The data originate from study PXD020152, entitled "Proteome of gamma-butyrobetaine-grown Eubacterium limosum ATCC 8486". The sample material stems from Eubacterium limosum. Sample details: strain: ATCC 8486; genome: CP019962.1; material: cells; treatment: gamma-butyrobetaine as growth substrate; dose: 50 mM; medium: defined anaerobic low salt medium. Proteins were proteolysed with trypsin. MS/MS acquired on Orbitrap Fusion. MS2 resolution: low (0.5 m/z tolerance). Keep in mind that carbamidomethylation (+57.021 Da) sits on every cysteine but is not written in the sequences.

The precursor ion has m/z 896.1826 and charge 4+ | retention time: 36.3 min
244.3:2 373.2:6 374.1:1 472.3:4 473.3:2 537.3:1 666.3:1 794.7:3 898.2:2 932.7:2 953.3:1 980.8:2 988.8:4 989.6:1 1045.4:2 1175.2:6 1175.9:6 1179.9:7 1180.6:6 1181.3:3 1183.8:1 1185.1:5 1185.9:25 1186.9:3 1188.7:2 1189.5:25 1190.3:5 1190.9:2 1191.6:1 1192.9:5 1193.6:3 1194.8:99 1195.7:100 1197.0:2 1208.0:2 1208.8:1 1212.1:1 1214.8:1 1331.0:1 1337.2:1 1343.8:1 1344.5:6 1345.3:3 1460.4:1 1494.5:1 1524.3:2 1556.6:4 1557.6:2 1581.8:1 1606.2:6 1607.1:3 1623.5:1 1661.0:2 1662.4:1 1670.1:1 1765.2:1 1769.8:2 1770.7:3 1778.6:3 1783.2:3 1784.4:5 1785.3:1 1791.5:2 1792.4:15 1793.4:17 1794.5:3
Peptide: FVSADEDAQTSYYEAVSDYPLGEITVDKVELK [tentative]
Neutral mass: 3580.701 Da
Fragment annotation:
m/z 988.8: y18 2+
m/z 1195.7: b22-H2O 2+